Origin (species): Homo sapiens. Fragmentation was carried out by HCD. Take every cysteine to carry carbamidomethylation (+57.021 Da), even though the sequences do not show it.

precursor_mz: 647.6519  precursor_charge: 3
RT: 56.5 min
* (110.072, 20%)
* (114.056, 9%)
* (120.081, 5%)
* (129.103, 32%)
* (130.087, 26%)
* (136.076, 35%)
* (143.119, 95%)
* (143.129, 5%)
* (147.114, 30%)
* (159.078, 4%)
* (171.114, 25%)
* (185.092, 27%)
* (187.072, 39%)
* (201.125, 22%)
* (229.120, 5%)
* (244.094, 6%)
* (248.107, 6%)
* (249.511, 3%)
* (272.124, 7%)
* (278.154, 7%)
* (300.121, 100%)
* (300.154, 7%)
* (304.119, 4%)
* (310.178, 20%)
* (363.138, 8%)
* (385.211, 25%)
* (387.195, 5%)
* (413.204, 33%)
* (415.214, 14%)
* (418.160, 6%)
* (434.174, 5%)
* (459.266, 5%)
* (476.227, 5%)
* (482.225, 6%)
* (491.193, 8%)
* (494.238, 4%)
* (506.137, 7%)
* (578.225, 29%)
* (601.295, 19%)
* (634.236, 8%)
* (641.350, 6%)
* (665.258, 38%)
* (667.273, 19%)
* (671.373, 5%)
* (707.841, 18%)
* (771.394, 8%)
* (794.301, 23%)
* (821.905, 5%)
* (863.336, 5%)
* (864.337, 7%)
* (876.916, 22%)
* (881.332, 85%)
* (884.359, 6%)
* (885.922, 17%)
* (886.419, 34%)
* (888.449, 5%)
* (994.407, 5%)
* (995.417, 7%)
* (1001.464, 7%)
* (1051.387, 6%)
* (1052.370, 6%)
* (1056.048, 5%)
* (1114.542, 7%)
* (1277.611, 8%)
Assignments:
143.119 a2
136.076 immonium Y
886.419 y7
129.103 y1-H2O
147.114 y1
130.087 y1-NH3
171.114 b2
876.916 y14-H2O^2
110.072 immonium H
601.295 y4
707.841 y11^2
885.922 y14^2
415.214 y3
1277.611 y10
771.394 y6
278.154 y2
1001.464 y8
1114.542 y9
300.154 b3
494.238 internal-ENIH
Top hit: GIENIHYLN(deam)DGLWHMK
Certainty: 99%
Mods: deamidation on N9
Elemental formula: C88H129N23O25S
Mass error: +4.5 ppm
Intensity explained: 40%
Backbone bonds with an ion: 12 of 15